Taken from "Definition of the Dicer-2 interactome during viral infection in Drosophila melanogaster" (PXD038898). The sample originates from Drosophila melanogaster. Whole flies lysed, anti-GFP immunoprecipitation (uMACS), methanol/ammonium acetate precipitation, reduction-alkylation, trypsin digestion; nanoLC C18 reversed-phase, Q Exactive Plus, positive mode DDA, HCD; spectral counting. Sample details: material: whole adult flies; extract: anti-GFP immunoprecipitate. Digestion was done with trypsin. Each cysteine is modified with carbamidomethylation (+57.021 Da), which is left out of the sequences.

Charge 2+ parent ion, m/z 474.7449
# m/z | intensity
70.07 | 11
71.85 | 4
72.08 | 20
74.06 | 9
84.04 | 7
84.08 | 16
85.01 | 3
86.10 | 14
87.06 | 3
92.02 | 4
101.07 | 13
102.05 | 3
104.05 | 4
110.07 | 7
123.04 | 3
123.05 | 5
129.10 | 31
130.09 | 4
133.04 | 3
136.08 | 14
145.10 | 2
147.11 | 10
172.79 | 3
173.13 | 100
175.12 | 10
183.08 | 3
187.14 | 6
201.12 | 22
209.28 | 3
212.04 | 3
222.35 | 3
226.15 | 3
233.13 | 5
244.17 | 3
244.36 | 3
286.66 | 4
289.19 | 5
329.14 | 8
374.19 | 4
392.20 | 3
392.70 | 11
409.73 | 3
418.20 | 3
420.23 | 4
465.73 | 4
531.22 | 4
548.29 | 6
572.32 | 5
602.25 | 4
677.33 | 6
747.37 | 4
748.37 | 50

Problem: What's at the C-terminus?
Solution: Lysine (K).

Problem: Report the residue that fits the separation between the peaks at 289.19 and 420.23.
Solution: Spacing 131.04 -> methionine (M), residue mass 131.04.

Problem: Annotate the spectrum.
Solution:
y1 147.11
y3 289.19
y4 420.23
y5 548.29
y6 677.33
y7 748.37
b2 201.12
y1-H2O 129.10
y1-NH3 130.09
a1 74.06
a2 173.13
a3 244.17
internal AEQ 329.14
imm. V 72.08
imm. E-H2O 84.04
imm. K-NH3 84.08
imm. Q 101.07
imm. E 102.05
imm. M 104.05

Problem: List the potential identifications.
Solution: TVAEQMAAK, probability 99%